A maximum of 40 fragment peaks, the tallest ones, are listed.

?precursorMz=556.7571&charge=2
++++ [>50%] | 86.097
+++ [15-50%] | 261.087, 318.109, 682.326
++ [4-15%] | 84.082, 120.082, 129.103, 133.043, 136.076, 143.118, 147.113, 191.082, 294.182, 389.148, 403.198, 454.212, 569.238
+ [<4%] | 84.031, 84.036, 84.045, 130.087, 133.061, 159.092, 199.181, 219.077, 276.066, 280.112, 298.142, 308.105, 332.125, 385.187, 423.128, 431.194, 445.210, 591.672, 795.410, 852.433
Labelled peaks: 84.082 is Imm-K-17 | 86.097 is Imm-L/I | 120.082 is Imm-F | 129.103 is y1-18 | 130.087 is y1-17 | 133.043 is Imm-C(cam) | 136.076 is Imm-Y | 147.113 is y1 | 261.087 is b2 | 276.066 is int. DC(cam) | 280.112 is int. C(cam)F-28 | 294.182 is y2 | 308.105 is int. C(cam)F | 318.109 is b3 | 389.148 is int. IDC(cam) | 403.198 is a4 | 431.194 is b4 | 454.212 is y3 | 569.238 is y4 | 682.326 is y5 | 795.410 is y6 | 852.433 is y7
Assignment: YN(-nh3)GIIDC(cam)FK - 75%

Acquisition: Sample organism: Sordaria macrospora. Sample conditions: material: mycelium, biotin affinity-enriched proteins; medium: Biomalt maize medium. enzyme=trypsin. Spectra were acquired on Q Exactive HF. Multiply charged fragments may be listed at their singly charged m/z, since the data were charge-deconvoluted.